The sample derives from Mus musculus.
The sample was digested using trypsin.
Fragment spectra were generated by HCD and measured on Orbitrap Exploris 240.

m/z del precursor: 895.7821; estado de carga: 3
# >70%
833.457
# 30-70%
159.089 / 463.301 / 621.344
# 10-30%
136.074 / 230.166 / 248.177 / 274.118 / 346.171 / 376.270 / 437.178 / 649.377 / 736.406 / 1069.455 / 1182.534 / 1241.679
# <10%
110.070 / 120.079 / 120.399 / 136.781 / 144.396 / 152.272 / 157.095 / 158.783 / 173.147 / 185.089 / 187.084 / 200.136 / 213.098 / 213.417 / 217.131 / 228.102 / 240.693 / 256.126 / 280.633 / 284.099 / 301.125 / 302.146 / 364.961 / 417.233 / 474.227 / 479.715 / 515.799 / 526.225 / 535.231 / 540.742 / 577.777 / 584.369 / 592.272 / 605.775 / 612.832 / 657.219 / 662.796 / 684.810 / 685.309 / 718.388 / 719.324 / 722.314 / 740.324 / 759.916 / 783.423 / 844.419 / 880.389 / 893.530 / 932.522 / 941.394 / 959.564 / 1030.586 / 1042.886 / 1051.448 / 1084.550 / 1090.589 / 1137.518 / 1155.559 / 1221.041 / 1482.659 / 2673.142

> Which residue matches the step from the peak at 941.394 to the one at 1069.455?
The peaks are 128.061 apart, matching glutamine (Q) with residue mass 128.059.

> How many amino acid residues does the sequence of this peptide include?
Residues: 22.

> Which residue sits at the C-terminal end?
K = lysine.

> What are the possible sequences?
TGPFAEHSNQLWNISAVPSWSK[TMT6plex]
Assignment confidence: 99%
Runners-up: nothing close

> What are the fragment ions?
110.070: H immonium
120.079: F immonium
157.095: int PS-CO
159.089: W immonium
185.089: int PS
230.166: tag ion
256.126: b3
301.125: int WN
302.146: int GPF
376.270: y1
417.233: y5(2+)
463.301: y2
474.227: b5
526.225: b10-H2O(2+)
535.231: b10(2+)
649.377: y3
684.810: b12(2+)
685.309: b12(2+) 13C
718.388: y4-H2O
722.314: b7-H2O
736.406: y4
740.324: b7
833.457: y5
932.522: y6
941.394: b9
1051.448: b10-H2O
1069.455: b10
1090.589: y8
1182.534: b11
1482.659: b13

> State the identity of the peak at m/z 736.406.
m/z 736.406 is identified as y4, representing the last 4 residues (SWSK), charge 1+.

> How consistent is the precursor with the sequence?
The error is -11.4 ppm relative to the theoretical m/z of 895.7923.